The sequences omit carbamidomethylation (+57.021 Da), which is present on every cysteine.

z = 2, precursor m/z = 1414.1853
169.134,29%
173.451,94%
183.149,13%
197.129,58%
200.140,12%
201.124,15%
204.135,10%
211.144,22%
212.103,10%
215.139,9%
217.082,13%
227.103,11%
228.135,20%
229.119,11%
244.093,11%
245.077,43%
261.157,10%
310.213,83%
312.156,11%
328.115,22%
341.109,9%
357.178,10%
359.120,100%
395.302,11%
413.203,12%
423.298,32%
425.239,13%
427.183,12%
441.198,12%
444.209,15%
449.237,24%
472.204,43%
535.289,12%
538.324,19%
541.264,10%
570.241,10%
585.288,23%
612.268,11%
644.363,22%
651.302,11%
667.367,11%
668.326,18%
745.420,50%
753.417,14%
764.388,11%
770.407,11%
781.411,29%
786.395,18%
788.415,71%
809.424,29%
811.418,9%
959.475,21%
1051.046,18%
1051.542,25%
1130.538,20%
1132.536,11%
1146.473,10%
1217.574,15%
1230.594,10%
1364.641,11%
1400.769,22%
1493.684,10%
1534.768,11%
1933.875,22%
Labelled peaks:
261.157,y2
449.237,y4
788.415,y7
959.475,y9
1130.538,y11
1217.574,y12
1364.641,y13
1493.684,y14
1933.875,y18
245.077,b2
359.120,b3
472.204,b4
668.326,b6
781.411,b7
770.407,y7-H2O
341.109,b3-H2O
651.302,b6-NH3
764.388,b7-NH3
217.082,a2
444.209,a4
753.417,a7
310.213,int(LPV)
328.115,int(PDD)
357.178,int(ENL)
423.298,int(LPVL)
441.198,int(LPDD)
570.241,int(PDDIE)
Top candidate: DENLPVLLPDDIEFSGNGNPLETSNK
Assignment confidence: secure, 99%
Calculated monoisotopic mass: 2826.3559 Da | Error: +0.0 ppm | Matched intensity: 49% | Bond coverage: 14 of 25 | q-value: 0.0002 | Protein's organism: Fusobacterium nucleatum | Stretches of unproven order: D1-E2, P5-V6, P9-I12, G16-N17, G18-N19, P20-E22, T23-S24, N25-K26

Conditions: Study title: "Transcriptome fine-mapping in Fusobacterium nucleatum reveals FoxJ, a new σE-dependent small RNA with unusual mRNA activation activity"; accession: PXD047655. The biological source of the sample is Fusobacterium nucleatum subsp. nucleatum ATCC 23726. Sample details: strain: ATCC 23726; material: cells; genome: NZ_CP028109.1. Cleaved with trypsin. The peptide ions were fragmented by HCD; the mass spectrometer was Orbitrap Fusion.